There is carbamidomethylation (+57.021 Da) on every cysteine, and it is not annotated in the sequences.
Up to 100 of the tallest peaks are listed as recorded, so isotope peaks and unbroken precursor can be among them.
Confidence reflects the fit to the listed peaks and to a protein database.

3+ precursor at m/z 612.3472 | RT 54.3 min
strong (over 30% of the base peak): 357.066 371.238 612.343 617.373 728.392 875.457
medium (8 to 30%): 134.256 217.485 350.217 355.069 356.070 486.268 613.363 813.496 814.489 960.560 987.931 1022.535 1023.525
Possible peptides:
- LHVIPGPVFFELDPVR (prob. 90%)
PTMs: none; Share of listed intensity explained: 66%; Bonds covered: 7 of 15; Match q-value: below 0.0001; Protein match: F-box domain-containing protein (NEZAVI_LOCUS13450, A0A9P0HM07); Neutral mass: 1834.020 Da; Residues whose order the peaks leave open: L1-V3, I4-G6, P7-V8, E11-L12, P14-R16
Fragment assignments: 350.217 b3 | 371.238 y3 | 486.268 y4 | 612.343 parent^3+ | 617.373 b6 | 728.392 y6 | 813.496 b8 | 875.457 y7 | 960.560 b9 | 1022.535 y8

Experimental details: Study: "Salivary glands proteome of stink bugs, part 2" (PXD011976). The sample was taken from Nezara viridula. Recorded for this sample: material: salivary glands; sex and stage: mature female; extract: soluble protein extract, trypsin digest. Protein cleavage by trypsin. What were the spectra measured on? Q Exactive Plus.